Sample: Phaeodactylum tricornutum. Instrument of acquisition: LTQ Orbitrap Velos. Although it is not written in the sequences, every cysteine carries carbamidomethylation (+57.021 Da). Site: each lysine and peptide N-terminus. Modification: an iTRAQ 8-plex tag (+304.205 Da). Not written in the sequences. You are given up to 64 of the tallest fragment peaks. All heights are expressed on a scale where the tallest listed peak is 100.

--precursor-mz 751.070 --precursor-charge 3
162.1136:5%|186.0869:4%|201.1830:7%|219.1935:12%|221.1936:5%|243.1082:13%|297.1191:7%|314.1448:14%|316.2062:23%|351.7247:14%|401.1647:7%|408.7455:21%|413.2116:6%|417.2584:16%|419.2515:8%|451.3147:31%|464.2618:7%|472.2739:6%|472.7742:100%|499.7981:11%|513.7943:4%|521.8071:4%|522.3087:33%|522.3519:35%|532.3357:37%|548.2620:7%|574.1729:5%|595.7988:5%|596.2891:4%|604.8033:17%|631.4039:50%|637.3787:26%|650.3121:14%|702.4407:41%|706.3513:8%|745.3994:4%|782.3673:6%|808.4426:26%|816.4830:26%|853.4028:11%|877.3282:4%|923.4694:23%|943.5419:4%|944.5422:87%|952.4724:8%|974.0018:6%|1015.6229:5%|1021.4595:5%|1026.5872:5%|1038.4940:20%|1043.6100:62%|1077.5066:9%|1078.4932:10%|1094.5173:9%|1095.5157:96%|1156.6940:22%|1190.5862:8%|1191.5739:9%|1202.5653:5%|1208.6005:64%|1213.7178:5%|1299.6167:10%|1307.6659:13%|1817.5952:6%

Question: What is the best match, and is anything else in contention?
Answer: NIVANQVLGDDGNDAK
Confidence: secure, 99%
Other possibilities: none

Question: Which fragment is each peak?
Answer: 186.0869 (internal AN), 243.1082 (internal NQ), 314.1448 (internal ANQ), 401.1647 (internal LGDD), 413.2116 (internal VANQ), 419.2515 (b_1), 451.3147 (y_1), 522.3519 (y_2), 532.3357 (b_2), 548.2620 (y_8(2+)), 595.7988 (y_9-H2O(2+)), 596.2891 (y_9-NH3(2+)), 604.8033 (y_9(2+)), 631.4039 (b_3), 637.3787 (y_3), 702.4407 (b_4), 745.3994 (prec-NH3(3+)), 808.4426 (y_5), 816.4830 (b_5), 923.4694 (y_6), 944.5422 (b_6), 1015.6229 (a_7), 1021.4595 (y_7-NH3), 1026.5872 (b_7-NH3), 1038.4940 (y_7), 1043.6100 (b_7), 1077.5066 (y_8-H2O), 1078.4932 (y_8-NH3), 1095.5157 (y_8), 1156.6940 (b_8), 1190.5862 (y_9-H2O), 1191.5739 (y_9-NH3), 1208.6005 (y_9), 1213.7178 (b_9), 1307.6659 (y_10)

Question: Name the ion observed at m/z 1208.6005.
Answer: At m/z 1208.6005 the ion is y_9, which denotes the last 9 residues (LGDDGNDAK), charge 1+.

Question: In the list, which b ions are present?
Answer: b1, b2, b3, b4, b5, b6, b7, b8 and b9.

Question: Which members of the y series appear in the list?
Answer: y1, y2, y3, y5, y6, y7, y8, y9 and y10.